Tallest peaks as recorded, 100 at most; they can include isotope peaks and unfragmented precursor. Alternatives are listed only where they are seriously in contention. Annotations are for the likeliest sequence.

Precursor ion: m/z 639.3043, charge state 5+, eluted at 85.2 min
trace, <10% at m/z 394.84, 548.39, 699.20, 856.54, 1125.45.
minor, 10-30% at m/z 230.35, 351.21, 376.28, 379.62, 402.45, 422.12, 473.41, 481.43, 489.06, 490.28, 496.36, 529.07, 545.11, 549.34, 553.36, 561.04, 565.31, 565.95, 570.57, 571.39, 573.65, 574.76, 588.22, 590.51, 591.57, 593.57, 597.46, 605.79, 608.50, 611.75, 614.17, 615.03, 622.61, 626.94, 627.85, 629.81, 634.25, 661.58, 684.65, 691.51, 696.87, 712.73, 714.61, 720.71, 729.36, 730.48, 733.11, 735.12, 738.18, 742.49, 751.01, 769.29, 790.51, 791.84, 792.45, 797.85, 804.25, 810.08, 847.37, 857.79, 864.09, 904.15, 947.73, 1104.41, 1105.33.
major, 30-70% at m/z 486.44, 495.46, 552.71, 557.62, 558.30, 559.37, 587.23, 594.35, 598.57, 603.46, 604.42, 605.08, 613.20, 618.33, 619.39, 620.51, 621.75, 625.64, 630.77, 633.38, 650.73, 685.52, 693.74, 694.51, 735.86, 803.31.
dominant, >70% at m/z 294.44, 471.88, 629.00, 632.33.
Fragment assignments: y1 +K(+229.16) (376.28) | y2 +N (490.28) | y7^2 (471.88) | y12^2 (693.74) | b5 (803.31) | b7 +WD (1104.41) | b14^2 (947.73) | y3 or b3 (587.23) | b13^2 or y16-18^2 (904.15) | b5 M+1 (804.25) | b7 M+1 (1105.33)
Peptide: (+229.16)-NDQDTWDYTNPNLSGQGDPGSNPNK(+229.16)
How sure: secure
Molecular formula: C129[13C]8H204N36[15N]2O50
Calculated mass: 3191.4798 Da
Precursor mass error: +1.7 ppm
Intensity explained: 12%
Bond coverage: 7 of 24
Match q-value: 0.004
Protein's organism: Mus musculus
Observed mass: 3191.485 Da

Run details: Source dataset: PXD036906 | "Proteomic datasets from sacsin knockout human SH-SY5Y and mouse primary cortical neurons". Organism(s): Mus musculus. The digestion used trypsin. Fragmentation by CID. Fragment tolerance: 0.5 m/z.